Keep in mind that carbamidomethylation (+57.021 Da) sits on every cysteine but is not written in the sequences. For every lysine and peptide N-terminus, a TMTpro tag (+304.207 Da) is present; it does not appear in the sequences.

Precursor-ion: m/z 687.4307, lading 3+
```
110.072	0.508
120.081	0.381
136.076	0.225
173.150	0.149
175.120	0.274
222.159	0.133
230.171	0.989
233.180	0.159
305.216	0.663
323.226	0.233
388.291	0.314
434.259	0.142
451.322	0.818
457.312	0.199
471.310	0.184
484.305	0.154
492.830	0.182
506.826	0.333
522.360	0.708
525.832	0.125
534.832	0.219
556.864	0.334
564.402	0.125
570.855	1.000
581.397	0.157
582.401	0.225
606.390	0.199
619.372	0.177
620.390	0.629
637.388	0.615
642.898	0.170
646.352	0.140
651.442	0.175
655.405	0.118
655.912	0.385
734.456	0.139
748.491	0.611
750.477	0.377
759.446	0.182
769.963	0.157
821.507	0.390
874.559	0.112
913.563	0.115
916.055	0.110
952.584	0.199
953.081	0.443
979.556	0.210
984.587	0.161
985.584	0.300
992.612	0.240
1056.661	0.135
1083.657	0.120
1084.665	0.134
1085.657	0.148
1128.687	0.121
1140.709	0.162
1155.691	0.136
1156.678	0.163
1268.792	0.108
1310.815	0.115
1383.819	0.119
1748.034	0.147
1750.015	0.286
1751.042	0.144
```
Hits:
#1 KGFAQVAIDAK - almost certain
Modifications: only the fixed ones; Molecular formula: C76[13C]21H161N17[15N]6O24; Theoretical neutral mass: 2059.2611 Da; Share of listed intensity explained: 41%; Cleavages seen: 8 of 10; Protein match: DGAT1/2-independent enzyme synthesizing storage lipids (Tmem68, Q9D850); Position in protein: 217-227; Taxon: Mus musculus; Measured neutral mass: 2059.270 Da; Order taken from the database: K1-F3
Annotation:
  570.855 b(5)++
  451.322 y(1)
  522.360 y(2)
  305.216 whole tag
  620.390 b(6)++
  637.388 y(3)
  821.507 y(5)
  655.912 b(7)++
  120.081 immonium F
  750.477 y(4)
  506.826 b(4)++
  471.310 b(3)++
  619.372 y(3)-H2O
  1140.709 b(5)
  769.963 b(9)++
  1310.815 b(7)

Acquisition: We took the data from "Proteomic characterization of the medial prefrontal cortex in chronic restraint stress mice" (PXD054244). The sample was taken from Mus musculus. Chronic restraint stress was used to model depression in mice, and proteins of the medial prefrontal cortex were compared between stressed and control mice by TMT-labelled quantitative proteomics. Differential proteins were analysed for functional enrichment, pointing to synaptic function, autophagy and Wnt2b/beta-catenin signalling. The digesting enzyme was trypsin. The instrument was Orbitrap Fusion Lumos.